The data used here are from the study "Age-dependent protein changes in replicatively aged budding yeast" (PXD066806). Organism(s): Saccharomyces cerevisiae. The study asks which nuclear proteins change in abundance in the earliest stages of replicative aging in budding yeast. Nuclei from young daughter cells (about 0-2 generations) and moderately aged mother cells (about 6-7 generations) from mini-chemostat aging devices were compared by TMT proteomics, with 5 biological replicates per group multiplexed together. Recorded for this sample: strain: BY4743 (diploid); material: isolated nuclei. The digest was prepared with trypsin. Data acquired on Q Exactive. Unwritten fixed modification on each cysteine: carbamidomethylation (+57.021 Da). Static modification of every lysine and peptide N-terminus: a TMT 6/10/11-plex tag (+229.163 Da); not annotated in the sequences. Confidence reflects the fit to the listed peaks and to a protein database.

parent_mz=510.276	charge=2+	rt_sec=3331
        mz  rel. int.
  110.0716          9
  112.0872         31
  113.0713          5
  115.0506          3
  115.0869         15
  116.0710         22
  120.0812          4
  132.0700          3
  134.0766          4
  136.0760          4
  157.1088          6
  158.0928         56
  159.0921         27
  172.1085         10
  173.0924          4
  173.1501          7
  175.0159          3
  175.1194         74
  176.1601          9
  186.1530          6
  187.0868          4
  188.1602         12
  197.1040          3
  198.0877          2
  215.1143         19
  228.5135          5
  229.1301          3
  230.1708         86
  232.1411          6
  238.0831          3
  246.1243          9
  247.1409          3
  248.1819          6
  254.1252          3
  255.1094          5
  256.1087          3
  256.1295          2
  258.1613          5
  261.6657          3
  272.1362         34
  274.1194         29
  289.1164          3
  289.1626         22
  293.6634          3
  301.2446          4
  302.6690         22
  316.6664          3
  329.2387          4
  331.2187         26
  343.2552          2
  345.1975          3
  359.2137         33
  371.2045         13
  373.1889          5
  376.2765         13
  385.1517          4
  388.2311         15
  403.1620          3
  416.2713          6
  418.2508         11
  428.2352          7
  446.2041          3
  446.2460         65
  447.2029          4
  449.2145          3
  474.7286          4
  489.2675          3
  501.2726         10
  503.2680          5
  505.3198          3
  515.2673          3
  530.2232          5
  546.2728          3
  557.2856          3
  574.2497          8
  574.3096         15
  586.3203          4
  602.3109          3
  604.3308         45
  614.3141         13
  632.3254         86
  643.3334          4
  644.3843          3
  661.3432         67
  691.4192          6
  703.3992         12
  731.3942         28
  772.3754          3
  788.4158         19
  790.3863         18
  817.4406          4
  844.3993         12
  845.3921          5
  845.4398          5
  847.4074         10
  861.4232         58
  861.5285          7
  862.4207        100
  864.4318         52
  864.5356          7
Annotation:
112.0872 imm. R-NH3
115.0506 int(GG)
157.1088 y1-H2O
158.0928 y1-NH3
159.0921 imm. W
175.1194 y1
215.1143 y2-NH3
230.1708 tag ion
232.1411 y2
246.1243 int(SW-CO)
256.1087 int(SW-H2O)
272.1362 y3-NH3
274.1194 int(SW)
289.1626 y3
331.2187 a1
359.2137 b1
371.2045 y4-NH3
373.1889 int(SWV)
388.2311 y4
418.2508 a2
428.2352 b2-H2O
446.2460 b2
501.2726 precursor-H2O++
557.2856 y5-NH3
574.3096 y5
604.3308 a3
614.3141 b3-H2O
632.3254 b3
643.3334 y6-H2O
661.3432 y6
703.3992 a4
731.3942 b4
788.4158 b5
817.4406 a6
845.4398 b6
Sequences that fit:
  ESWVGGR, probability 0.99
Molecular formula: C42[13C]4H71N12[15N]O13
Explained intensity: 61%
Backbone bonds with an ion: 6 of 6
Taxon: Saccharomyces cerevisiae
Measured neutral mass: 1018.537 Da
Residues whose order the peaks leave open: none